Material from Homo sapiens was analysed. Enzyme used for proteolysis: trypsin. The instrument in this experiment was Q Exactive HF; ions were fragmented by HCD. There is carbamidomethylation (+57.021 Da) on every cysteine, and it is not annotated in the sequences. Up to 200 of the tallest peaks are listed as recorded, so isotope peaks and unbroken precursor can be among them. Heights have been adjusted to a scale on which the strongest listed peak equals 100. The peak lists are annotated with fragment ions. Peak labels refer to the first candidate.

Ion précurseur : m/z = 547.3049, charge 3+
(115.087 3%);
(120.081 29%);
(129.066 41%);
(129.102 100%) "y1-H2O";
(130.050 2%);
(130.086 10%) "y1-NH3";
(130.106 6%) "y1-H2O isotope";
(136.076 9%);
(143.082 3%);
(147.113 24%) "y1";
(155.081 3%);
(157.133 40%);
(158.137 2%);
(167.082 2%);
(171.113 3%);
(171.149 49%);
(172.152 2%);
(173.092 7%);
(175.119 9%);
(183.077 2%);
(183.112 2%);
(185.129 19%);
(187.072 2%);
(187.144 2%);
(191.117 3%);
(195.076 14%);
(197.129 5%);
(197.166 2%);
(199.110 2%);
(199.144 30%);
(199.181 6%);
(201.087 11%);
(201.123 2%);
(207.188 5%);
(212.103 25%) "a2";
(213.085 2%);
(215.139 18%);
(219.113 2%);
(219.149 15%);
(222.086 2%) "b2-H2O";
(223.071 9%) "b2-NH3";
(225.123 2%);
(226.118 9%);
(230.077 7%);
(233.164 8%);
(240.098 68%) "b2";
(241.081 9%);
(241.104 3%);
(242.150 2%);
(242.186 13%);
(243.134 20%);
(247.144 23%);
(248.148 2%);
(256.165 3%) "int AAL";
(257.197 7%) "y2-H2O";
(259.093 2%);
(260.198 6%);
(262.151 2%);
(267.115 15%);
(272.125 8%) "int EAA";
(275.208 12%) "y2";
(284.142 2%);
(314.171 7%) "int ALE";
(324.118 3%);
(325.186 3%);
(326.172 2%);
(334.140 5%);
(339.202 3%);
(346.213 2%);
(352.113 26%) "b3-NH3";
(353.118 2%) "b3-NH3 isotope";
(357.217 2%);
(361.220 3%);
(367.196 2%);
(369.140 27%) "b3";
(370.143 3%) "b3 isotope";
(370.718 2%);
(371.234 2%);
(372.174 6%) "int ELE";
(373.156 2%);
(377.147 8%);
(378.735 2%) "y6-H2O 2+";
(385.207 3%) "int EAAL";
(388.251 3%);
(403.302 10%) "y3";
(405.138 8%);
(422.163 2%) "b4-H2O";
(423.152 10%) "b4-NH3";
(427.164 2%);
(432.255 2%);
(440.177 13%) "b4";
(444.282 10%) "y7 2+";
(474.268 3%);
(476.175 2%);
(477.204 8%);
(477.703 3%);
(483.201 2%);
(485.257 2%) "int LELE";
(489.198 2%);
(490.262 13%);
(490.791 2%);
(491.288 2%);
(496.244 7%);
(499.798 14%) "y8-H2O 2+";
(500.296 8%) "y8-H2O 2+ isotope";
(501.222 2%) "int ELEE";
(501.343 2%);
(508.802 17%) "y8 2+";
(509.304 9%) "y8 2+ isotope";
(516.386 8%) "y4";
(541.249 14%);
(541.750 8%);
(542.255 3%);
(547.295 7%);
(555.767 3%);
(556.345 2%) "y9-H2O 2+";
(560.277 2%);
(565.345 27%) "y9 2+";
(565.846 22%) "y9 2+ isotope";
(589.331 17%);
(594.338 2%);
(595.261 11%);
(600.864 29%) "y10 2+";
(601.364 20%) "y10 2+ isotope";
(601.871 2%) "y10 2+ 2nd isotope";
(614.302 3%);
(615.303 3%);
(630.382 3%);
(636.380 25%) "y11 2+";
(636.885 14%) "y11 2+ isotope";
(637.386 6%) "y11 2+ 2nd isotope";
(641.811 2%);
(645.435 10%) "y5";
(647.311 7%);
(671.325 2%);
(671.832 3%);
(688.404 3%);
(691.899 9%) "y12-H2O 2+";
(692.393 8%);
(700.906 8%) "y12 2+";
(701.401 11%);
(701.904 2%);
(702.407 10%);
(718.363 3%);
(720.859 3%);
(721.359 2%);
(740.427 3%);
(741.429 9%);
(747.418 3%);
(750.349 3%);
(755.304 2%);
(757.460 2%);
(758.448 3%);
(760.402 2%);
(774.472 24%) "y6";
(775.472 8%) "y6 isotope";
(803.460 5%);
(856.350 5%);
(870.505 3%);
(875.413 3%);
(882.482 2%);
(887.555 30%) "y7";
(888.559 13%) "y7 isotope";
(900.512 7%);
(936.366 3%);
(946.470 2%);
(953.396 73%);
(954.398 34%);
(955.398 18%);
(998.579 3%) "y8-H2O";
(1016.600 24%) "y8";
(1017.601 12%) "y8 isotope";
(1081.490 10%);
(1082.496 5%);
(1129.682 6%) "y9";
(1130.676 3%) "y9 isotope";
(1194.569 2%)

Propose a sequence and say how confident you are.
(-17.03)-QQEAALELEELKKK
Reliability: highly likely, 90%
Other candidates: none found

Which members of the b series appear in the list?
b2, b3 and b4.

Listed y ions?
y1, y2, y3, y4, y5, y6, y7, y8, y9, y10, y11 and y12.